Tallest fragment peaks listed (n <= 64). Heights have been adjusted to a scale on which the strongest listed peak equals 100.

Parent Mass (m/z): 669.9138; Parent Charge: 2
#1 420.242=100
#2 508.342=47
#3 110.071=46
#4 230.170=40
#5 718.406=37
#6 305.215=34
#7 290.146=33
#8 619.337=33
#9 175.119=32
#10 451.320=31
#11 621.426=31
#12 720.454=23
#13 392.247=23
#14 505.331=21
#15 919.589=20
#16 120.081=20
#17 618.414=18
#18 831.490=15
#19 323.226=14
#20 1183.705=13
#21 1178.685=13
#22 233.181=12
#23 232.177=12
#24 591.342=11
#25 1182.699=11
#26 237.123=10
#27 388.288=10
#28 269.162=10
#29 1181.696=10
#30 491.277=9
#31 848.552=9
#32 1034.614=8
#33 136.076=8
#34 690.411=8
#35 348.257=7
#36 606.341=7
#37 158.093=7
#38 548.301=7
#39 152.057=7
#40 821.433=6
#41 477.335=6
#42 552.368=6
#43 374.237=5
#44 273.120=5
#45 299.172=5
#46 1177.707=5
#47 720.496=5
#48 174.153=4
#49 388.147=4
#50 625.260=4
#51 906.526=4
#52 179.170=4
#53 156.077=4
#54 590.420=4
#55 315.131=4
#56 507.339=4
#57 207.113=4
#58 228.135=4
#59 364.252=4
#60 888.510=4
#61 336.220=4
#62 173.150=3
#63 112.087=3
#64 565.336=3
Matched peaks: y_1+ (451.320); y_2+ (508.342); y_3+ (621.426); y_4+ (720.496); y_6+ (848.552); y_7+ (919.589); b_1+ (420.242); b_2+ (491.277); b_3+ (548.301); b_4+ (619.337); b_5+ (718.406); b_6+ (831.490); b_7+ (888.510); a_1+ (392.247); a_4+ (591.342); a_5+ (690.411); int(GAV) (228.135); int(AGAV) (299.172); cleaved tag (305.215)
Assignment: (tmtpro)-N(deam)AGAVIGK(tmtpro), confident, 99%
Formula: C47[13C]14H105N11[15N]4O17
Mass error: -2.5 ppm
Bond coverage: 7 of 7
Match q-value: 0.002
Protein: Heterogeneous nuclear ribonucleoprotein K (HNRNPK, P61978)
Organism: Homo sapiens

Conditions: The sample was prepared from Homo sapiens. Experimental condition: strain: LNCaP; material: nuclear lysate. Proteins were cut into peptides with trypsin. These are HCD spectra acquired on Orbitrap Exploris 480.